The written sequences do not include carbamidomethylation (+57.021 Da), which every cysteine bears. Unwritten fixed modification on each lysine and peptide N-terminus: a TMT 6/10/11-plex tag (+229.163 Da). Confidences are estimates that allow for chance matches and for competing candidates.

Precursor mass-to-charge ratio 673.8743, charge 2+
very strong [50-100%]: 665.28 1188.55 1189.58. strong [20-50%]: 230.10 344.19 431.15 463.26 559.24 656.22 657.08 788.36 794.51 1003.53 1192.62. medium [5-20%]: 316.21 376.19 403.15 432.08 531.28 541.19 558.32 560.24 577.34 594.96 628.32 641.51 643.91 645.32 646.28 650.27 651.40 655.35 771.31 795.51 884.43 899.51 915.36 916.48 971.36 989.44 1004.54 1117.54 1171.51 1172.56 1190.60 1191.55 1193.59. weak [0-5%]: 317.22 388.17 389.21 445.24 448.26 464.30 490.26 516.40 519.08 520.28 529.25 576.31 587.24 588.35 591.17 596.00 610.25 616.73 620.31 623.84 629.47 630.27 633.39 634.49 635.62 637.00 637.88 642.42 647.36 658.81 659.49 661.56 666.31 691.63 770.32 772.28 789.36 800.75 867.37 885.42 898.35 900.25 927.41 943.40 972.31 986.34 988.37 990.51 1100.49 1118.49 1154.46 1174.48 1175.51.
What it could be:
#1 NSQNPNSK	good
Molecular formula: C50[13C]8H97N15[15N]2O19
Calculated mass: 1345.7356 Da
Mass error: -1.1 ppm
Share of listed intensity explained: 34%
Bonds covered: 6 of 7
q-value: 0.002
Fragment ions:
m/z 316.21: a1
m/z 344.19: b1
m/z 376.19: y1
m/z 403.15: a2
m/z 431.15: b2
m/z 432.08: b2 isotope
m/z 445.24: y2-H2O
m/z 463.26: y2
m/z 464.30: y2 isotope
m/z 531.28: a3
m/z 541.19: b3-H2O
m/z 559.24: b3
m/z 577.34: y3
m/z 645.32: a4
m/z 655.35: b4-H2O
m/z 770.32: b5
m/z 788.36: y5
m/z 789.36: y5 isotope
m/z 867.37: b6-NH3
m/z 884.43: b6
m/z 885.42: b6 isotope
m/z 899.51: y6-NH3
m/z 916.48: y6
m/z 943.40: a7
m/z 971.36: b7
m/z 972.31: b7 isotope
m/z 1003.53: y7
m/z 1004.54: y7 isotope

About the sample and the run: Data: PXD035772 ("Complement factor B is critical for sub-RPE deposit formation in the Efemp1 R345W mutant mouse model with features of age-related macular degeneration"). The sample was taken from Mus musculus. Digestion was done with trypsin. Instrument = Orbitrap Fusion Lumos; fragmentation = CID. Expect fragment mass errors of up to 0.5 m/z.